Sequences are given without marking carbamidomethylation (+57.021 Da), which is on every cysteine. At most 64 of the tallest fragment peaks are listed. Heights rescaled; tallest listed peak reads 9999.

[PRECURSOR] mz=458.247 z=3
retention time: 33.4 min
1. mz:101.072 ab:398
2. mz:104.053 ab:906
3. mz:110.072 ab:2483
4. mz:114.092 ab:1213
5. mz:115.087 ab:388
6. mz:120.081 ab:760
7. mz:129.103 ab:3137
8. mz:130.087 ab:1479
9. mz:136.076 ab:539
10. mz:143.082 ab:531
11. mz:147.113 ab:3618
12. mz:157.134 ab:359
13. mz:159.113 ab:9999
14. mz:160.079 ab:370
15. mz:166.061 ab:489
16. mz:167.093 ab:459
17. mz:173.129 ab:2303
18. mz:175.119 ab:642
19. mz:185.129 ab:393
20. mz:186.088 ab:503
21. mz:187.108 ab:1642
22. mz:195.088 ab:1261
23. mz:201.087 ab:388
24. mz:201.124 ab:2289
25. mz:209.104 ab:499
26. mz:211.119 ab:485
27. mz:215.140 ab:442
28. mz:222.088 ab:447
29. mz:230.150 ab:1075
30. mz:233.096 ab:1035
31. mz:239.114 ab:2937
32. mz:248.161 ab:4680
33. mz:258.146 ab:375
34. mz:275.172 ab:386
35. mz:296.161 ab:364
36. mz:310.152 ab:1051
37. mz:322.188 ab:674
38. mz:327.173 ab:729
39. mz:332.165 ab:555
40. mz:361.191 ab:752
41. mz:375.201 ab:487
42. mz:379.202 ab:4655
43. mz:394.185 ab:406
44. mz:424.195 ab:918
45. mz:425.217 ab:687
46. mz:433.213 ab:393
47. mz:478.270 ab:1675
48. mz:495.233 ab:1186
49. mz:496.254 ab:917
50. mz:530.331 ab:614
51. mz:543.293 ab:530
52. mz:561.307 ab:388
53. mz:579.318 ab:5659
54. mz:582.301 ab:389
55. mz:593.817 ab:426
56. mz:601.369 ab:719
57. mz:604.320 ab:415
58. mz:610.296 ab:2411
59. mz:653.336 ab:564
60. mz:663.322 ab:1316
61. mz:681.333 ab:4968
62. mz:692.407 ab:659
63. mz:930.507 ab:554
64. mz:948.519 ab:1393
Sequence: SVTHANALTVMTK
How sure: 99%
Modifications: none; Chemical formula: C58H101N17O19S; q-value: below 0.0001; Observed mass: 1371.719 Da; Residues whose order the peaks leave open: S1-V2
Identified fragments: y1 = 147.113, y2 = 248.161, y3 = 379.202, y4 = 478.270, y5 = 579.318, y6 = 692.407, y9 = 948.519, y10(2+) = 543.293, y11(2+) = 593.817, b2 = 187.108, b4 = 425.217, b5 = 496.254, b6 = 610.296, b7 = 681.333, y1-H2O = 129.103, y1-NH3 = 130.087, y2-H2O = 230.150, y3-H2O = 361.191, y5-H2O = 561.307, y9-H2O = 930.507, b7-H2O = 663.322, b7-H2O(2+) = 332.165, a2 = 159.113, a6 = 582.301, a7 = 653.336, AL-CO internal = 157.134, VT-CO internal = 173.129, AL internal = 185.129, AN internal = 186.088, VT internal = 201.124, HA internal = 209.104, TH-CO internal = 211.119, LT internal = 215.140, MT internal = 233.096, TH internal = 239.114, THA internal = 310.152, HANA internal = 394.185, THAN internal = 424.195, TVMT internal = 433.213, imm. M = 104.053, imm. H = 110.072

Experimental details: Sample source (organism): Dicentrarchus labrax. Recorded for this sample: material: liver; time: 85 days of feeding. enzyme=trypsin. The peptides were measured on Q Exactive.